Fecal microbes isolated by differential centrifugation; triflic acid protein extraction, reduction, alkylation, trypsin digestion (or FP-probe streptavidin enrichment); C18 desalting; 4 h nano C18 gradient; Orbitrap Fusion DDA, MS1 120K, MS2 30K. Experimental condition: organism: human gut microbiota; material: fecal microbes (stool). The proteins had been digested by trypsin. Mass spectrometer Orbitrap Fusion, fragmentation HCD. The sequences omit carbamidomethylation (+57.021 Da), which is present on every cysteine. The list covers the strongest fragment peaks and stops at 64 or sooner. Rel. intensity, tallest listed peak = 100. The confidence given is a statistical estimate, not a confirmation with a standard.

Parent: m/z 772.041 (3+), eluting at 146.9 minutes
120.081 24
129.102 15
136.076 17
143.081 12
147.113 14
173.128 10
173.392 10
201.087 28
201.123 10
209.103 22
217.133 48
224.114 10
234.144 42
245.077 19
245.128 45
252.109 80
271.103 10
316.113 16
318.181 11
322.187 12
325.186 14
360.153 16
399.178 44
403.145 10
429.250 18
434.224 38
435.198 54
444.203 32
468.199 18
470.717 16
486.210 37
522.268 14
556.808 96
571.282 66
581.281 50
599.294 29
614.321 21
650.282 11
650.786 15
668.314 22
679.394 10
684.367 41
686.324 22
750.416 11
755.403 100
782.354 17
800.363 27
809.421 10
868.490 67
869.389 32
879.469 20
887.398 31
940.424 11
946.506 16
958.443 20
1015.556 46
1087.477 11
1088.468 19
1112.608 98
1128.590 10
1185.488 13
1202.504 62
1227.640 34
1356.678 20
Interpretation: (+43.01)-AHFSISNSAEDPFIAIHAESK (90%)
Formula: C102H152N28O34; Theoretical neutral mass: 2313.1026 Da; Matched intensity: 90%; Backbone bonds with an ion: 18 of 20; Observed mass: 2313.101 Da
Peak annotations: 147.11 (y1), 234.14 (y2), 434.22 (y4), 571.28 (y5), 684.37 (y6), 755.40 (y7), 868.49 (y8), 1015.56 (y9), 1112.61 (y10), 556.81 (y10++), 1227.64 (y11), 614.32 (y11++), 1356.68 (y12), 252.11 (b2), 399.18 (b3), 486.21 (b4), 599.29 (b5), 686.32 (b6), 800.36 (b7), 887.40 (b8), 444.20 (b8++), 958.44 (b9), 1087.48 (b10), 1202.50 (b11), 650.28 (b12++), 129.10 (y1-H2O), 209.10 (y4-NH3++), 468.20 (b4-H2O), 581.28 (b5-H2O), 668.31 (b6-H2O), 782.35 (b7-H2O), 869.39 (b8-H2O), 435.20 (b8-H2O++), 940.42 (b9-H2O), 470.72 (b9-H2O++), 1185.49 (b11-NH3), 224.11 (a2), 173.13 (int SI-CO), 201.09 (int AE), 201.12 (int SI), 217.13 (int PF-CO), 245.08 (int ED), 245.13 (int PF), 316.11 (int AED), 322.19 (int AIH), 360.15 (int DPF), 403.15 (int SAED), 429.25 (int PFIA), 679.39 (int PFIAIH), 120.08 (imm(F)), 650.79 (b12++ isotope)